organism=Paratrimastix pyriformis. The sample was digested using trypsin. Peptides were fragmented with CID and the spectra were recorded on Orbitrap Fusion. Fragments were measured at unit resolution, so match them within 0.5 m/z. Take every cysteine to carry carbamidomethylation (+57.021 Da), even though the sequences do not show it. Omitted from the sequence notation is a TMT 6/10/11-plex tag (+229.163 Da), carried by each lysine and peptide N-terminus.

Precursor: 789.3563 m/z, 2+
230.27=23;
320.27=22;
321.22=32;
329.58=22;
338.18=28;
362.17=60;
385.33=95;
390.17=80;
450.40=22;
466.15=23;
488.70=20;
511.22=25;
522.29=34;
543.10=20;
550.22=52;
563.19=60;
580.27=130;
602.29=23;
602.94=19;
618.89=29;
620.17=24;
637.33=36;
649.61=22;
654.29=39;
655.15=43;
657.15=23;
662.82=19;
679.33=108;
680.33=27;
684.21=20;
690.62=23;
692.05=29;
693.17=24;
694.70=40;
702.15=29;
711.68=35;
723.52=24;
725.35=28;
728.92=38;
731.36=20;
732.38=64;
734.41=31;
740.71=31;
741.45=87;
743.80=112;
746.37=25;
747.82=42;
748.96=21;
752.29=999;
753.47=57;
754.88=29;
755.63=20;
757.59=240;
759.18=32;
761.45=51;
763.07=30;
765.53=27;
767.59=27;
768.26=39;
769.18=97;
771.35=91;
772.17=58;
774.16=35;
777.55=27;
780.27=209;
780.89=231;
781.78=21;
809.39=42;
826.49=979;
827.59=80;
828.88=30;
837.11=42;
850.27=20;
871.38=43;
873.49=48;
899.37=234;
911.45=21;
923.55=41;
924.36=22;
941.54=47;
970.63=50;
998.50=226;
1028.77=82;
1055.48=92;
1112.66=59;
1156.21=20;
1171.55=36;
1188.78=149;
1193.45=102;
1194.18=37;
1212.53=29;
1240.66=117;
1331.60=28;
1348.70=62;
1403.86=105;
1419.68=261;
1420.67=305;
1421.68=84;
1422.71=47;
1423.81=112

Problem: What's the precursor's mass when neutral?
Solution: From (m/z − 1.00728) × 2 we get 1576.698 Da.

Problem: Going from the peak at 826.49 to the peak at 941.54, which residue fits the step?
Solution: The distance between the peaks is 115.05, which fits the residue mass of aspartate (D), 115.03.

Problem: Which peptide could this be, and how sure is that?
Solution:
1. CCSDFVGGQYR 99%

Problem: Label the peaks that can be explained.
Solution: 320.27 y2-H2O, 321.22 y2-NH3, 338.18 y2, 362.17 a1, 390.17 b1, 466.15 y3, 522.29 a2, 550.22 b2, 580.27 y5, 637.33 b3, 679.33 y6, 680.33 y6 13C, 734.41 b4-H2O, 752.29 b4, 753.47 b4 13C, 780.27 precursor-H2O++, 809.39 y7-NH3, 826.49 y7, 827.59 y7 13C, 899.37 b5, 923.55 y8-H2O, 924.36 y8-H2O 13C, 941.54 y8, 998.50 b6, 1028.77 y9, 1055.48 b7, 1112.66 b8, 1171.55 y10-NH3, 1188.78 y10, 1240.66 b9, 1403.86 b10

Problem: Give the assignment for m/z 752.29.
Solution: The m/z 752.29 peak is b4, meaning the first 4 residues (CCSD), charge 1+.